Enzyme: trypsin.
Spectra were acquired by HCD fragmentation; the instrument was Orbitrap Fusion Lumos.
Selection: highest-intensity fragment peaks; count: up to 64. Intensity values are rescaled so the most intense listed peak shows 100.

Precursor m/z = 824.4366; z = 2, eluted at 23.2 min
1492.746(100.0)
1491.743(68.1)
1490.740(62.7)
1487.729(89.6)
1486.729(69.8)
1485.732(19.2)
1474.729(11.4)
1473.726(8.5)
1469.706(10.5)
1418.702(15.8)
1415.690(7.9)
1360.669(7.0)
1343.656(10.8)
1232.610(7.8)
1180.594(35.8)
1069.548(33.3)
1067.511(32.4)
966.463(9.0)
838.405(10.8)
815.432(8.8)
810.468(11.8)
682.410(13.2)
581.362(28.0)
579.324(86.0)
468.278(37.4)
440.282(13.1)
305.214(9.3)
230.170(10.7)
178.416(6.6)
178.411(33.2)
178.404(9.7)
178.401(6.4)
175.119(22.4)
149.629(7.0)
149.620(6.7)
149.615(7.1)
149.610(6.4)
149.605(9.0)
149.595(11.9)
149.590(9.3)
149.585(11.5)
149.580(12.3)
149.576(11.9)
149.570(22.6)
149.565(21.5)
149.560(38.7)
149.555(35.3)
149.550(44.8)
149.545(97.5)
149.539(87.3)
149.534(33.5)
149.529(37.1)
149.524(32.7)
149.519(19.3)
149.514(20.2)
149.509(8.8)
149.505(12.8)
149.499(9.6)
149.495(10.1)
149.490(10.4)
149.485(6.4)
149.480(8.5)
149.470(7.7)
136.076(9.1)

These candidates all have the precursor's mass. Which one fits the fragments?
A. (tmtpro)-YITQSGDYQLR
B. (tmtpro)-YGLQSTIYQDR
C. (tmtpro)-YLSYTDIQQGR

Pick A, (tmtpro)-YITQSGDYQLR. Per candidate, the matched b and y ions number 13 for A, 4 for B and 6 for C.

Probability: 0.99
Peaks accounted for:
579.32: y4
468.28: b1
1180.59: y10
1069.55: b7
1067.51: y9
581.36: b2
175.12: y1
682.41: b3
440.28: a1
810.47: b4
838.41: y7
305.21: intact tag
136.08: immonium Y
966.46: y8
815.43: p-H2O²⁺
1232.61: b8
1360.67: b9